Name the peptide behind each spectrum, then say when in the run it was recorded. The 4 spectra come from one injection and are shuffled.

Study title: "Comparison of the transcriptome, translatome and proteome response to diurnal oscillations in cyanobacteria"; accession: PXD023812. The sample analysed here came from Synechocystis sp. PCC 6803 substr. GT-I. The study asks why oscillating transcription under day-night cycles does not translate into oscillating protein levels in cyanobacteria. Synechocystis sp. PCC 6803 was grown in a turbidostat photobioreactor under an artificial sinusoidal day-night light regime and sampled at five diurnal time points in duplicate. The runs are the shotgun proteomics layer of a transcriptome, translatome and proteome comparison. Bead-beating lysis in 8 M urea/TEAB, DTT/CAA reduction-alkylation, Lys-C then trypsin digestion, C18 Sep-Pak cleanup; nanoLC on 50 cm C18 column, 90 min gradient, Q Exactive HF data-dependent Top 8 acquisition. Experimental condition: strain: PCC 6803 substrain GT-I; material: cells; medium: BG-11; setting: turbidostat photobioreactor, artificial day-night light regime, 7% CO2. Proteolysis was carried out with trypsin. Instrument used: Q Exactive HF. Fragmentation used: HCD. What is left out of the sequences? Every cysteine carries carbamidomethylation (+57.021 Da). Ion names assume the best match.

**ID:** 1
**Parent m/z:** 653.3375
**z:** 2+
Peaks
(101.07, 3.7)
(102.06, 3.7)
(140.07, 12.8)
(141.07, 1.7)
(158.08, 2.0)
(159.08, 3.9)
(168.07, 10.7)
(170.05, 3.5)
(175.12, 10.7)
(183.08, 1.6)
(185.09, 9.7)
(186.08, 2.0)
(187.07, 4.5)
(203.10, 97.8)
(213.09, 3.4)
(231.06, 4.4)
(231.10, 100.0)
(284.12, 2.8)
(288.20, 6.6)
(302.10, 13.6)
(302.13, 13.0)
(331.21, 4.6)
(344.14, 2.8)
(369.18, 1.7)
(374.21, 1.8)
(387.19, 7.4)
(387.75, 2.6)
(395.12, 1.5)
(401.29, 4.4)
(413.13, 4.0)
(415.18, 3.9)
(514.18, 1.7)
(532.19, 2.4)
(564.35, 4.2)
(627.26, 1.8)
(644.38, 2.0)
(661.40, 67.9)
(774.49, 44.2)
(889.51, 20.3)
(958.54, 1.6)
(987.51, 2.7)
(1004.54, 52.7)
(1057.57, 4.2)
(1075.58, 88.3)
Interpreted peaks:
imm. E: 102.06
int AN(deam)-CO: 159.08
y1: 175.12
int AN(deam): 187.07
a2: 203.10
b2-H2O: 213.09
int N(deam)D: 231.06
b2: 231.10
b3-H2O: 284.12
y2: 288.20
int AN(deam)D: 302.10
b3: 302.13
y5^2: 331.21
int N(deam)DL: 344.14
int LPY: 374.21
y6^2: 387.75
y3: 401.29
int AN(deam)DL: 415.18
b5-H2O: 514.18
b5: 532.19
y4: 564.35
b6-H2O: 627.26
y5-NH3: 644.38
y5: 661.40
y6: 774.49
y7: 889.51
y8-NH3: 987.51
y8: 1004.54
y9-H2O: 1057.57
y9: 1075.58
Peptide: TEAN(deam)DLPYLLR
Probability correct: 99%
Alternative assignments: n/a
RT: 50.2 min

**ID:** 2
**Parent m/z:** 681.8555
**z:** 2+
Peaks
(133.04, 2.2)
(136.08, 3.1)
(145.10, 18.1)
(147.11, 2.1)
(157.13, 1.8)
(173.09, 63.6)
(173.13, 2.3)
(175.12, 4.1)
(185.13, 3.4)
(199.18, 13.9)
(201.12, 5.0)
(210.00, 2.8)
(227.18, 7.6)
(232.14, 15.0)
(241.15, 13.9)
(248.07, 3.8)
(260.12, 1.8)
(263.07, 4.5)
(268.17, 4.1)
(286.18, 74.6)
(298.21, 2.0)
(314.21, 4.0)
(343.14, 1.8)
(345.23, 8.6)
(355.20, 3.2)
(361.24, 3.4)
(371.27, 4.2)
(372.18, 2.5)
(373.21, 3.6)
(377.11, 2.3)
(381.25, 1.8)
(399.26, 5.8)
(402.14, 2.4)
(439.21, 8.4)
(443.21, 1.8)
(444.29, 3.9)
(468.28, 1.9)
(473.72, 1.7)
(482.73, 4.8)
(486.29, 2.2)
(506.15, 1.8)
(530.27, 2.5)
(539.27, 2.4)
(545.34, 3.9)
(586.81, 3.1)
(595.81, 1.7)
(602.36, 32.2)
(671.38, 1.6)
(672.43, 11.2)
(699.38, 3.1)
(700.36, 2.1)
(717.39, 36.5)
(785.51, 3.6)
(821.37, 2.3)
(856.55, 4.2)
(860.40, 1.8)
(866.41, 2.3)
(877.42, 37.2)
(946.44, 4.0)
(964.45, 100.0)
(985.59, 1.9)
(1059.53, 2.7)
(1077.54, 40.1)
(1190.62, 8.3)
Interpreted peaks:
imm. C(cam): 133.04
a2: 145.10
int AL-CO: 157.13
b2: 173.09
int LS-CO: 173.13
y1: 175.12
int AL: 185.13
int LL-CO: 199.18
int LS: 201.12
int LL: 227.18
y2: 232.14
int SC: 248.07
b3-H2O: 268.17
b3: 286.18
int ALL: 298.21
int LLS: 314.21
y3: 345.23
a4: 371.27
b4-H2O: 381.25
b4: 399.26
y8^2: 439.21
y4: 444.29
b5-H2O: 468.28
y9-H2O^2: 473.72
y9^2: 482.73
b5: 486.29
y10-H2O^2: 530.27
y10^2: 539.27
y5: 545.34
y11-H2O^2: 586.81
y11^2: 595.81
y6: 602.36
y7-H2O: 699.38
y7-NH3: 700.36
y7: 717.39
y8-NH3: 860.40
y8: 877.42
y9-H2O: 946.44
y9: 964.45
y10-H2O: 1059.53
y10: 1077.54
y11: 1190.62
Peptide: TALLSCN(deam)GTVLGR
Probability correct: 99%
Alternative assignments: n/a
RT: 43.1 min

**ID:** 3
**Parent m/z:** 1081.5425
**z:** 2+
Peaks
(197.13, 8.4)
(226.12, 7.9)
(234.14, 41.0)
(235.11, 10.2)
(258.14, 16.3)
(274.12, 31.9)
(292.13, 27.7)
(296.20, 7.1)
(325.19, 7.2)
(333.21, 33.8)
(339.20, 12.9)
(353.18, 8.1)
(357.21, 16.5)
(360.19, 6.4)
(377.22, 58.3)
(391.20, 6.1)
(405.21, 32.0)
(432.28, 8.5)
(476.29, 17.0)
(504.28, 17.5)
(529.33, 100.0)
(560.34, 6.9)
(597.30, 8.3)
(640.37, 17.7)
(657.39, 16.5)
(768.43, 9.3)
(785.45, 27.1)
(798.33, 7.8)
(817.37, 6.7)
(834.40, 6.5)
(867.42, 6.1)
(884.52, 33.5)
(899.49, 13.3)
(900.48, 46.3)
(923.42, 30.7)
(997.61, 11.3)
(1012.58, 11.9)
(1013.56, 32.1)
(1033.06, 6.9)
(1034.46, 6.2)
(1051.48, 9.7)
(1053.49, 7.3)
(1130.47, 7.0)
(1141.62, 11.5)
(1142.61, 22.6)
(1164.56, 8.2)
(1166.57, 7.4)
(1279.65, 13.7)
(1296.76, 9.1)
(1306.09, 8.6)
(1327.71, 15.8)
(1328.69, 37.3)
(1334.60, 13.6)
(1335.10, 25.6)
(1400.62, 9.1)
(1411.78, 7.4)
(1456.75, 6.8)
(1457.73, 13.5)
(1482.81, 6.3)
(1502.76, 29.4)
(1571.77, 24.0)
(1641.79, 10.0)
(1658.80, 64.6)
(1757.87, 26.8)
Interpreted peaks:
int PV: 197.13
int QP: 226.12
y2: 234.14
b2: 235.11
int SGI: 258.14
b3-H2O: 274.12
b3: 292.13
int PVV: 296.20
int QPV: 325.19
y3: 333.21
int SGIV: 357.21
a4: 377.22
b4: 405.21
y4: 432.28
a5: 476.29
b5: 504.28
y5: 529.33
y6-NH3: 640.37
y6: 657.39
y7-NH3: 768.43
y7: 785.45
b8-NH3: 817.37
b8: 834.40
y8: 900.48
y9: 1013.56
y10: 1142.61
y11: 1328.69
y12: 1457.73
y13: 1571.77
y14-NH3: 1641.79
y14: 1658.80
y15: 1757.87
Peptide: FSGIVSNEWELN(deam)QQPVVSK
Probability correct: 95%
Alternative assignments: n/a
RT: 50.9 min

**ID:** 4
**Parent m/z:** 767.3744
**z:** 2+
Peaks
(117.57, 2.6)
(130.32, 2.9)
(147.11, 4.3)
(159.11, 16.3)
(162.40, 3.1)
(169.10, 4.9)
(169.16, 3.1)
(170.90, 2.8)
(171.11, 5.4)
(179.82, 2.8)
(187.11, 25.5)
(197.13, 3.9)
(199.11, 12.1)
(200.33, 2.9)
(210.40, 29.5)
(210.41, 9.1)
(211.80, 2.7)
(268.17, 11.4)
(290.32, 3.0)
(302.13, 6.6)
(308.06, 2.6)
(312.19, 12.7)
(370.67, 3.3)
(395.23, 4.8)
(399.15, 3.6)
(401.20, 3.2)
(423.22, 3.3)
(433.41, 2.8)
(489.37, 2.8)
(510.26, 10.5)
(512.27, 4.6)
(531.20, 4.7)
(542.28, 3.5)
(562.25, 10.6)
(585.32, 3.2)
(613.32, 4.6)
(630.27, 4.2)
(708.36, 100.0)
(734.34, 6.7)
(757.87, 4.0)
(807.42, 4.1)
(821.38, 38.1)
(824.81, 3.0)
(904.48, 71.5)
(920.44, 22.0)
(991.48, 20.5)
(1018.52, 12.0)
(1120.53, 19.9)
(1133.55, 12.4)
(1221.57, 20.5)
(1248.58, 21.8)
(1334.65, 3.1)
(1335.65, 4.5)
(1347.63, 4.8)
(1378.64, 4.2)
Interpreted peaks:
y1: 147.11
a2: 159.11
b2-H2O: 169.10
int PT-CO: 171.11
b2: 187.11
int PV: 197.13
int PT: 199.11
b3-H2O: 268.17
int SVD: 302.13
int PVPT: 395.23
b4: 401.20
y3: 423.22
y4: 510.26
int PTSFE: 562.25
b6: 630.27
y6: 708.36
y7: 807.42
y8: 904.48
y9: 1018.52
y10: 1133.55
y11: 1248.58
y12: 1347.63
Peptide: VSVDN(deam)NPVPTSFEK
Probability correct: 98%
Alternative assignments: n/a
RT: 38.6 min